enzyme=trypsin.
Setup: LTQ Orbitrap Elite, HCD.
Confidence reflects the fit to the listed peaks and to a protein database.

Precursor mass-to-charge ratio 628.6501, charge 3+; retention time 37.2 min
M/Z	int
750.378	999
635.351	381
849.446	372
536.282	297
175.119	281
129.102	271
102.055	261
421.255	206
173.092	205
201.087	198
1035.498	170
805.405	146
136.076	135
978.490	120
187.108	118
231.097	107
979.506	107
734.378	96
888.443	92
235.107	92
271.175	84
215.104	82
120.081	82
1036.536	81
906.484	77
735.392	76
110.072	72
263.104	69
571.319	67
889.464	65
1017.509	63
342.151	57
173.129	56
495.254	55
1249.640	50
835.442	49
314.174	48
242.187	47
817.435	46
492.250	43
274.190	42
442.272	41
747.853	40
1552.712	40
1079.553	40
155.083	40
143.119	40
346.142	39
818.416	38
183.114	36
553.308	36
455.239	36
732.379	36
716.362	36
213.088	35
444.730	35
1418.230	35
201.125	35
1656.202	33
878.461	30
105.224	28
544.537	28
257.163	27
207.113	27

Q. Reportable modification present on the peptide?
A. None to report.

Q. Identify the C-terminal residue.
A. Arginine, i.e. R.

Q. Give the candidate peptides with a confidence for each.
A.
  AELKEYATEVDVDFVR	confident

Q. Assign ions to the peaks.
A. 102.055 is immonium E, 120.081 is immonium F, 136.076 is immonium Y, 173.092 is a2, 175.119 is y1, 187.108 is int(VD-CO), 201.087 is b2, 207.113 is int(YA-CO), 213.088 is int(TE-H2O), 215.104 is int(VD), 231.097 is int(TE), 235.107 is int(YA), 242.187 is int(LK), 257.163 is y2-NH3, 263.104 is int(DF), 274.190 is y2, 314.174 is b3, 421.255 is y3, 442.272 is b4, 444.730 is b8-H2O++, 536.282 is y4, 635.351 is y5, 716.362 is b6-H2O, 734.378 is b6, 750.378 is y6, 805.405 is b7, 849.446 is y7, 888.443 is b8-H2O, 978.490 is y8, 1035.498 is b9, 1079.553 is y9